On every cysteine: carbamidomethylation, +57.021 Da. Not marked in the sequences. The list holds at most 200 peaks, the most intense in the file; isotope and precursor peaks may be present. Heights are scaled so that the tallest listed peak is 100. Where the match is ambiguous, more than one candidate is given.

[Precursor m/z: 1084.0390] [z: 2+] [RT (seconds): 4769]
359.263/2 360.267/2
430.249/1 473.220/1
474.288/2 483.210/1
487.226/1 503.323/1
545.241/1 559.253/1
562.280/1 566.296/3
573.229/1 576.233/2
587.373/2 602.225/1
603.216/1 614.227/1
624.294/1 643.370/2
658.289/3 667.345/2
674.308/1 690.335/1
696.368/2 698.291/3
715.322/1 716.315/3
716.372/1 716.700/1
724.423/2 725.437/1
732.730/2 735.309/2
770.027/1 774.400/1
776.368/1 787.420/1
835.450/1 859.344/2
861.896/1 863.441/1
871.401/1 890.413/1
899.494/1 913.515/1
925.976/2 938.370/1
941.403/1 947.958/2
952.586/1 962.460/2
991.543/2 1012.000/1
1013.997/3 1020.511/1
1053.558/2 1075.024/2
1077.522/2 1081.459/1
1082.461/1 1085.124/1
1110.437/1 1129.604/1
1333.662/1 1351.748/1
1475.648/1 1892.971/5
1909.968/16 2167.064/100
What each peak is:
m/z 359.263: y3
m/z 474.288: y4
m/z 587.373: y5
m/z 724.423: y6
m/z 863.441: y14++
m/z 1909.968: y16
m/z 602.225: b6
m/z 1075.024: parent-H2O++
m/z 2167.064: parent
Best match: AADPSCLTYTYLSHIDIVK (0.90)
Mods: only the fixed ones
Calculated mass: 2166.0667 Da
Matched intensity: 61%
Bond coverage: 7 of 18
Observed mass: 2166.063 Da

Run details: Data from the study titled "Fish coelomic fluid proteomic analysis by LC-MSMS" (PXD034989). Proteolytic enzyme: trypsin. Note that the instrument was timsTOF Pro.